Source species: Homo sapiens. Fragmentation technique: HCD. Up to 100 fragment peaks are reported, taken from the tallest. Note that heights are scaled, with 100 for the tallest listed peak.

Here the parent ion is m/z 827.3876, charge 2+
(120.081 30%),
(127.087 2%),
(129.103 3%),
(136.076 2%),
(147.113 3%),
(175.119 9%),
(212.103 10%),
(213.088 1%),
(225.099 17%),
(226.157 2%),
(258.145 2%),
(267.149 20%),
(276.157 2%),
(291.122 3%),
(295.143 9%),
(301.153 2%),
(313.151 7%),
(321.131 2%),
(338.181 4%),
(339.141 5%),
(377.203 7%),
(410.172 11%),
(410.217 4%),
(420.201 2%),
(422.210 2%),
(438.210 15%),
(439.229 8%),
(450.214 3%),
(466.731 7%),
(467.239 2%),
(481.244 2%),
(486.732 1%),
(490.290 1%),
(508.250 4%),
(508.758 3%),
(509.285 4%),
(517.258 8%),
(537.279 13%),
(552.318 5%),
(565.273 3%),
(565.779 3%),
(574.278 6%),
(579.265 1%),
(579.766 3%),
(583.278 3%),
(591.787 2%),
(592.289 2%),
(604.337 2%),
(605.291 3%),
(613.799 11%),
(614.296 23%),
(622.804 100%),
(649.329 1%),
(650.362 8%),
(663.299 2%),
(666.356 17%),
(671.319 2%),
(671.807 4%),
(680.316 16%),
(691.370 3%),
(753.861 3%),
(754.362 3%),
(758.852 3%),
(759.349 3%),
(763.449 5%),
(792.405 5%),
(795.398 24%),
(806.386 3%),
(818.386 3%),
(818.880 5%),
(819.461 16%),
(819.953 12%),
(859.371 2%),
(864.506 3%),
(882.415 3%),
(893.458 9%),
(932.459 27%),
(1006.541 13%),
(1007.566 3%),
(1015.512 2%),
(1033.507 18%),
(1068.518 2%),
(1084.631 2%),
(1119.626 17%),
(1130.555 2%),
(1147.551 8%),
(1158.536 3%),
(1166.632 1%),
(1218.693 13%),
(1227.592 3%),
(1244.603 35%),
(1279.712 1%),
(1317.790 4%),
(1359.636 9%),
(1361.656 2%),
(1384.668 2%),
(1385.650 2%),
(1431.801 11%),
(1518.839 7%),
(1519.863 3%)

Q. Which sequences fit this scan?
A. FFDPNTHENLTYR
Match confidence: near certain
Next best: none

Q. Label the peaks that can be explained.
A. 120.081 is imm. F, 136.076 is imm. Y, 175.119 is y1, 212.103 is internal-PN, 213.088 is internal-DP, 267.149 is a2, 295.143 is b2, 313.151 is internal-PNT, 338.181 is y2, 410.172 is b3, 439.229 is y3, 466.731 is y7(2+), 508.250 is y8-H2O(2+), 517.258 is y8(2+), 552.318 is y4, 565.273 is y9-H2O(2+), 565.779 is y9-H2O(2+) iso1, 574.278 is y9(2+), 613.799 is y10-H2O(2+), 614.296 is y10-NH3(2+), 622.804 is y10(2+), 649.329 is y5-NH3, 666.356 is y5, 671.319 is y11-H2O(2+), 671.807 is y11-NH3(2+), 680.316 is y11(2+), 753.861 is y12(2+), 754.362 is y12(2+) iso1, 795.398 is y6, 818.386 is p-H2O(2+), 818.880 is p-NH3(2+), 859.371 is b7, 932.459 is y7, 1033.507 is y8, 1147.551 is y9, 1244.603 is y10, 1359.636 is y11